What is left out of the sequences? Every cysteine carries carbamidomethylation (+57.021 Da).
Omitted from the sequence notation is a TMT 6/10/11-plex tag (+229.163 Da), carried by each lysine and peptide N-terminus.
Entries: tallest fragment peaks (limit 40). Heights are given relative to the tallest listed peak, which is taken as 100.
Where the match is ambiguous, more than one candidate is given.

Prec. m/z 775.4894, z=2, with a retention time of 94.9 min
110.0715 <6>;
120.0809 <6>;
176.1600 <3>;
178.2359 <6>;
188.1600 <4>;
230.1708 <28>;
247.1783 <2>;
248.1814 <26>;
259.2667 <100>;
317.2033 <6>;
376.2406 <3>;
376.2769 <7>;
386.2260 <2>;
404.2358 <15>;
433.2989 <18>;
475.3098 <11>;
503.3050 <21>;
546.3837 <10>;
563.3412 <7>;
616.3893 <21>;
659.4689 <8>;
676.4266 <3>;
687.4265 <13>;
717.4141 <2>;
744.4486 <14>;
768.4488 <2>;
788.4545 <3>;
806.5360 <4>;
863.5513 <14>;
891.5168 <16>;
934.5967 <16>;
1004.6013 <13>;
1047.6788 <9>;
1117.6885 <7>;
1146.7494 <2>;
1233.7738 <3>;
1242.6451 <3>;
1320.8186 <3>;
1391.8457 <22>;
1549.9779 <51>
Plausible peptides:
* SSVLAGFLLGK (confident)
Modifications: only the fixed ones
Chemical formula: C67[13C]8H126N14[15N]2O18
Mass error: -0.2 ppm
Matched intensity: 62%
Cleavages seen: 10 of 10
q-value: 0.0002
Protein match: Sensor histidine kinase MalK (malK, O05250)
Residues: 383-393
Observed mass: 1548.964 Da
Residues the ladder does not order: none
Fragment assignments: y1 (376.2769), y2 (433.2989), y3 (546.3837), y4 (659.4689), y5 (806.5360), y6 (863.5513), y7 (934.5967), y8 (1047.6788), y9 (1146.7494), y10 (1233.7738), b1 (317.2033), b2 (404.2358), b3 (503.3050), b4 (616.3893), b5 (687.4265), b6 (744.4486), b7 (891.5168), b8 (1004.6013), b9 (1117.6885), b2-H2O (386.2260), a2 (376.2406), a3 (475.3098), p (1549.9779), imm F (120.0809), cleaved tag (230.1708)

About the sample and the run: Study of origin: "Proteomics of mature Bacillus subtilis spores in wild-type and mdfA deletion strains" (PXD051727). Sample organism: Bacillus subtilis PY79. The sample: strain: PY79; material: mature spores; extract: high pH reversed-phase peptide fraction; fraction: 8. Cleaved with trypsin. Data acquired on Orbitrap Fusion.